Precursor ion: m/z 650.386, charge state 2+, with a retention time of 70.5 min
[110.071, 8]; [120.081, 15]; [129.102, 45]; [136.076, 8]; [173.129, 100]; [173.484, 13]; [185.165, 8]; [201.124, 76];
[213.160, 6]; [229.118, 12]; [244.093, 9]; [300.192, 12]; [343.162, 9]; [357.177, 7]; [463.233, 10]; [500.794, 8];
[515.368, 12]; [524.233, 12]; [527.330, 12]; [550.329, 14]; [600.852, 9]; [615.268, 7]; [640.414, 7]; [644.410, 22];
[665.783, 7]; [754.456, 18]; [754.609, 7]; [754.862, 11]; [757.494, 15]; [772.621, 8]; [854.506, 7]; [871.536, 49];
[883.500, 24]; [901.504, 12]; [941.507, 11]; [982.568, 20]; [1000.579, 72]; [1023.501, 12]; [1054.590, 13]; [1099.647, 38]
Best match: SLVENIERLKV (99%)
PTMs: none; Molecular formula: C57H102N16O18; Monoisotopic mass: 1298.7558 Da; Share of listed intensity explained: 69%; Backbone bonds with an ion: 8 of 10; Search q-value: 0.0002; Protein: Tripartite motif-containing protein 26 (TRIM26, Q12899); Organism: Homo sapiens; Neutral mass: 1298.757 Da
Labelled peaks:
a2 173.129
int(LV-CO) 185.165
b2 201.124
int(LV) 213.160
int(VE) 229.118
int(EN) 244.093
b3 300.192
int(VEN) 343.162
int(ENI) 357.177
y8++ 500.794
y4 515.368
int(ERLK) 527.330
y9++ 550.329
y5 644.410
y6 757.494
y7-NH3 854.506
y7 871.536
b8 941.507
y8-H2O 982.568
y8 1000.579
b9 1054.590
y9 1099.647

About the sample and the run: Sample organism: Homo sapiens. The sample: run type: fraction series; strain: SK-N-MC expressing HLA-A*02:01; material: cells; health: Ewing sarcoma; treatment: interferon gamma; dose: 100 IU/mL; time: 24 h; extract: HLA class I peptides (bb7.2 immunoprecipitation); fraction: 9. No enzymatic digestion preceded the measurement of these peptides. How were the spectra acquired? On Orbitrap Fusion, using HCD.